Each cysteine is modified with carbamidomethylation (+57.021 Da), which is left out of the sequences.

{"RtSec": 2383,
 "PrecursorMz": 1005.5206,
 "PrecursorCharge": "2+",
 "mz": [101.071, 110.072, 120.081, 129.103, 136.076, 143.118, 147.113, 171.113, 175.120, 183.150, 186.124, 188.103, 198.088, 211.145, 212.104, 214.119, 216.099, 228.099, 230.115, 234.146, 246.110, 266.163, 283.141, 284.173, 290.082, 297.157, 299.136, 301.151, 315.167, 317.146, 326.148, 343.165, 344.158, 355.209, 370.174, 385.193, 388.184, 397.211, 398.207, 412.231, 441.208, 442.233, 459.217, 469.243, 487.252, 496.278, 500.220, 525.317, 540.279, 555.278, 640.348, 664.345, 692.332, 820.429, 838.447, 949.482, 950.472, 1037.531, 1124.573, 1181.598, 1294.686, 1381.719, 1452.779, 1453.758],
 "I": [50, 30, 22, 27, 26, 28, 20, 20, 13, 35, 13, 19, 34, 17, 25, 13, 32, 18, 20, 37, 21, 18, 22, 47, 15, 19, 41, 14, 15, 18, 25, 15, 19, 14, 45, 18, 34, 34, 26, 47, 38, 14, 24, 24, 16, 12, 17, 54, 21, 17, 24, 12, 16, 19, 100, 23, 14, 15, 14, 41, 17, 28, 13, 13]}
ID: AVSGTAAASLGSAQPTDLGAHK
Chance of being right: 99%
Modifications: none
Molecular formula: C84H140N26O31
Calculated monoisotopic mass: 2009.0178 Da
Intensity explained: 62%
Backbone bonds with an ion: 15 of 21
Protein's organism: Homo sapiens
Neutral mass: 2009.027 Da
Order not fixed by the main ion series: A1-V2, S3-G4, T5-A6, A13-Q14, P15-T16
Labelled peaks: 147.113 = y1 +K, 284.173 = y2 +H, 355.209 = y3 +A, 412.231 = y4 +G, 525.317 = y5 +L, 640.348 = y6 +D, 838.447 = y8 +PT, 1037.531 = y10 +AQ, 1124.573 = y11 +S, 1181.598 = y12 +G, 1294.686 = y13 +L, 1381.719 = y14 +S, 171.113 = b2 +AV, 315.167 = b4 +SG, 487.252 = b6 +TA, 129.103 = y1-H2O, 266.163 = y2-H2O, 820.429 = y8-H2O, 949.482 = y9-NH3, 297.157 = b4-H2O, 398.207 = b5-H2O, 469.243 = b6-H2O, 540.279 = b7-H2O, 143.118 = a2, 198.088 = internal GSA-H2O, 212.104 = internal GTA-H2O, 214.119 = internal AAA, 216.099 = internal GSA, 228.099 = internal SGT-H2O, 230.115 = internal GTA, 246.110 = internal SGT, 301.151 = internal GTAA, 317.146 = internal SGTA, 344.158 = internal GSAQ, 555.278 = internal PTDLGA, 101.071 = imm(Q), 110.072 = imm(H)

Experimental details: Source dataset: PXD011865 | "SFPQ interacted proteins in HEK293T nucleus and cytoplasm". Species sampled: Homo sapiens. Conditions of this sample: strain: HEK293T; material: cytoplasmic fraction; extract: anti-SFPQ immunoprecipitation. Enzyme: trypsin. The peptide ions were fragmented by HCD; the mass spectrometer was LTQ Orbitrap Elite.